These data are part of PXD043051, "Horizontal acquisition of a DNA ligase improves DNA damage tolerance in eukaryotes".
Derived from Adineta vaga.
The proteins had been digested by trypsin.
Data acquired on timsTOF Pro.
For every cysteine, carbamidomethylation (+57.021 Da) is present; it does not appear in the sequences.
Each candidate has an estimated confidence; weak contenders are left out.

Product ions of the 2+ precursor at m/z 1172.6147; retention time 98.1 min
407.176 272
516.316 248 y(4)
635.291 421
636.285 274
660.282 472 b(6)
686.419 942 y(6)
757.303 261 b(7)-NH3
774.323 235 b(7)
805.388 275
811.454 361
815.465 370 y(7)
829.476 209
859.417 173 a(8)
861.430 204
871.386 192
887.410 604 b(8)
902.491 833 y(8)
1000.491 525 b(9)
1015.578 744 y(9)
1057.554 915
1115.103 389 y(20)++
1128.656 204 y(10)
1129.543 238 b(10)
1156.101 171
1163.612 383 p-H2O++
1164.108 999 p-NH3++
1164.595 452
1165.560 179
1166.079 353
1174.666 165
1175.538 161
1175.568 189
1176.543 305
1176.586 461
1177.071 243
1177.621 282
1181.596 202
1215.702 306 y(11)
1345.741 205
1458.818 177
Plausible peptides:
1. DKETGENIIESLLSEGLVELR (very high, 99%)
Precursor error: -0.9 ppm; Explained intensity: 54%; Order not shown by the fragments: K2-E6, G16-L17, V18-R21